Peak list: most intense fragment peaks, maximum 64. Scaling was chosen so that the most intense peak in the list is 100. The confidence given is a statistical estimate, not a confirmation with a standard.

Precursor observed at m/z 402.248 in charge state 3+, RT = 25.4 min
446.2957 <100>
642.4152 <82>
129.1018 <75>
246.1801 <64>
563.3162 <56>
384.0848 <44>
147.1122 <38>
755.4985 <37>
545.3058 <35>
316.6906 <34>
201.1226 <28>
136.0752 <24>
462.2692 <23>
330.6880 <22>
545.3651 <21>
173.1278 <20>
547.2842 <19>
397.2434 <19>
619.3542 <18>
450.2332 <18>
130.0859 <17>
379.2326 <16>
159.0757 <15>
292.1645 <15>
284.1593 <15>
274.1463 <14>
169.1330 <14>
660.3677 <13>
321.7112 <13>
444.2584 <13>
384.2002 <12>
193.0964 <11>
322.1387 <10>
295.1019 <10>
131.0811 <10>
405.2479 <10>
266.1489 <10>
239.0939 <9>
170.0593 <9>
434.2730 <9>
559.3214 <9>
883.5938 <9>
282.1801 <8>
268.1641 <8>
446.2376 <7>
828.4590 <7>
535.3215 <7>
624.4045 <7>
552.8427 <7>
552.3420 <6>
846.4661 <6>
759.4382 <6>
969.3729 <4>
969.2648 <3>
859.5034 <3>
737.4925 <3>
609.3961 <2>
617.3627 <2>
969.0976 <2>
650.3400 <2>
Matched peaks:
y1 +K 147.1122
y2 +V 246.1801
y4 +SI 446.2957
y5 +V 545.3651
y6 +P 642.4152
y6 2+ 321.7112
y7 +L 755.4985
y8 +K 883.5938
y10 2+ +GY 552.3420
b2 +TG 159.0757
b3 +Y 322.1387
b4 +K 450.2332
b5 +L 563.3162
b6 +P 660.3677
b6 2+ 330.6880
b7 +V 759.4382
b8 +S 846.4661
y1-H2O 129.1018
y1-NH3 130.0859
y6-H2O 624.4045
y7-H2O 737.4925
b5-H2O 545.3058
b8-H2O 828.4590
a2 131.0811
a5 535.3215
SI-CO internal 173.1278
SI internal 201.1226
PVS-H2O internal 266.1489
PVS internal 284.1593
YK internal 292.1645
LPVS internal 397.2434
YKL internal 405.2479
GYKL internal 462.2692
immonium Y 136.0752
y10 2+ 13C 552.8427
Sequences that fit: {"TGYKLPVSIVK": "confident, 99%"}
Calculated mass: 1203.7227 Da | Source protein: Large ribosomal subunit protein uL4 (SS50377_18866, V6LLG6) | Protein's organism: Spironucleus salmonicida | Observed mass: 1203.722 Da | Order not fixed by the main ion series: none

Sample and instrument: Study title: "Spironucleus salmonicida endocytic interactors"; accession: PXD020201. Species sampled: Spironucleus salmonicida. The sample: extract: native anti-HA co-immunoprecipitation eluate. The sample was digested using trypsin. Measured on Orbitrap Fusion Lumos.